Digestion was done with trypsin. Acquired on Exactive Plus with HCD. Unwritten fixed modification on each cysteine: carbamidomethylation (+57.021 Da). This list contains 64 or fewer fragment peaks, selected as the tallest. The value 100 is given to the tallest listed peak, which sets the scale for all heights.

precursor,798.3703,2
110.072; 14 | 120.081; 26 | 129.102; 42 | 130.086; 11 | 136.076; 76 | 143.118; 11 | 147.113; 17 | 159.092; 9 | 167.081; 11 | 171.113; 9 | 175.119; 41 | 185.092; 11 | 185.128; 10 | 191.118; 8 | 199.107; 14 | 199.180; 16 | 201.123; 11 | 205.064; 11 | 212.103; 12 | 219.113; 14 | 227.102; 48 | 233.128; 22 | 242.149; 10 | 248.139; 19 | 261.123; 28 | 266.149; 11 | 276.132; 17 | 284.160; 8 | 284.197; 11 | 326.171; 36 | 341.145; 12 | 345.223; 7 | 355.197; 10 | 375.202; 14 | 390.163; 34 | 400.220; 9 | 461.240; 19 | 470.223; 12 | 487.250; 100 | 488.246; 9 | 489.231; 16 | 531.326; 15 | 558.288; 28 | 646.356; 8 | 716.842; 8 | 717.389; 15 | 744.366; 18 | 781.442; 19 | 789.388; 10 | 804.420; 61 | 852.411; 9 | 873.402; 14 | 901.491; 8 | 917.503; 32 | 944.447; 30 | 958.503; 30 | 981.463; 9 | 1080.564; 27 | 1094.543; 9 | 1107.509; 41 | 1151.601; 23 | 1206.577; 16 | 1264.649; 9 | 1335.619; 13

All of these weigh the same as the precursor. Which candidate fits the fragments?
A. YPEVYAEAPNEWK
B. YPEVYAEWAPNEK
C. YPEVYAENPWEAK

Final answer: B, YPEVYAEWAPNEK. Series b and y, matched ions: 11 for A, 13 for B and 11 for C.

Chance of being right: 99%
Peak labels:
147.113,y1
487.250,y4
558.288,y5
744.366,y6
873.402,y7
944.447,y8
1107.509,y9
1206.577,y10
1335.619,y11
716.842,y12++
261.123,b2
390.163,b3
489.231,b4
129.102,y1-H2O
130.086,y1-NH3
470.223,y4-NH3
233.128,a2
461.240,a4
326.171,PEV internal
341.145,PNE internal
136.076,imm. Y
159.092,imm. W